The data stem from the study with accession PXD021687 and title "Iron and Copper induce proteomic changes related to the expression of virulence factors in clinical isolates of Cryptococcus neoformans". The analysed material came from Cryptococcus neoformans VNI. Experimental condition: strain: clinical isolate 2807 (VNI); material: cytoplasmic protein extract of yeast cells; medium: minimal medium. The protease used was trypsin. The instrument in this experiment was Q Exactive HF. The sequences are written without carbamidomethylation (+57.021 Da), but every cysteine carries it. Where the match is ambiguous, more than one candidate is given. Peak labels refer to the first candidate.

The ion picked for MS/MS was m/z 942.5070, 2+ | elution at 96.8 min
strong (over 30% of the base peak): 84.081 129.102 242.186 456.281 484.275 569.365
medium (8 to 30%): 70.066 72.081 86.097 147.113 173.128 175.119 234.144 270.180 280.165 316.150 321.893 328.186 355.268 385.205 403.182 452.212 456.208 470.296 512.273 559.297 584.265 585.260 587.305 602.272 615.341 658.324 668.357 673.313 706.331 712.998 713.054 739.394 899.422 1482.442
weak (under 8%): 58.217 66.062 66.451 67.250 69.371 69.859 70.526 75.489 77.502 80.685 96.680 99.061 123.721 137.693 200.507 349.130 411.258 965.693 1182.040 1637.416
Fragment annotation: 70.066 is immonium P | 72.081 is immonium V | 84.081 is immonium K-17 | 86.097 is immonium L/I | 175.119 is y1 | 242.186 is b2 | 328.186 is internal-LDV | 355.268 is b3 | 456.281 is internal-KLDV | 470.296 is b4 | 559.297 is y4 | 569.365 is b5 | 658.324 is y11^2 | 706.331 is y5
Putative peptide: IKLDVPLADNVM[Oxidation]PTWR
Confidence in the match: fairly confident, 90%
Modifications: oxidation on M12; Monoisotopic mass: 1882.9975 Da; Mass error: +1.0 ppm; Share of listed intensity explained: 41%; Backbone bonds with an ion: 7 of 15; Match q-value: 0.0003; Protein: Alcohol dehydrogenase (NADP ) (CNAG_01896, J9VUF9); Taxon: Cryptococcus neoformans